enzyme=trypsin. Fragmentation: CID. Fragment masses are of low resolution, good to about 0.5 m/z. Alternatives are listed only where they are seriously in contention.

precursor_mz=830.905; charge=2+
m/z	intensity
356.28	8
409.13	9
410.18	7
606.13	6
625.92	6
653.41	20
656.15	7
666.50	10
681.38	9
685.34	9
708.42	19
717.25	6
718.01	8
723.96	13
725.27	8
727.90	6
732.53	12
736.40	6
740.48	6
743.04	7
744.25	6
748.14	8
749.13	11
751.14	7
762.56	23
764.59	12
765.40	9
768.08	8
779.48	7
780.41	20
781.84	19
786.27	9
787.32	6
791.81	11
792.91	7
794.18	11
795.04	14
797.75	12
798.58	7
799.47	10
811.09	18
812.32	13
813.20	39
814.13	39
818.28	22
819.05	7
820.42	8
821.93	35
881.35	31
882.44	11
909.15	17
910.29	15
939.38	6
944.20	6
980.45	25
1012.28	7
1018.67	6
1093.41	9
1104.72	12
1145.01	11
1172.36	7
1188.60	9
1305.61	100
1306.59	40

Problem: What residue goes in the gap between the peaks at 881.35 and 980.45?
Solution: Measured gap 99.10 versus residue mass 99.07: a match to valine (V).

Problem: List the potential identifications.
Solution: AGVQPDIVSC[+57.0215]NEMLK
ID confidence: firm, 99%

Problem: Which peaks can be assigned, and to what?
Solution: y6+ = 794.18, y7+ = 881.35, y8+ = 980.45, y9+ = 1093.41, y11+ = 1305.61, y12++ = 717.25, b4+ = 356.28, b7+ = 681.38, b8+ = 780.41, b8-H2O+ = 762.56, y11++ or a7+ = 653.41, prec-H2O++ = 821.93, y7+ 13C = 882.44, y11+ 13C = 1306.59

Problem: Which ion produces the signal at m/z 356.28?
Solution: m/z 356.28 = b4+; the first 4 residues (AGVQ), charge 1+.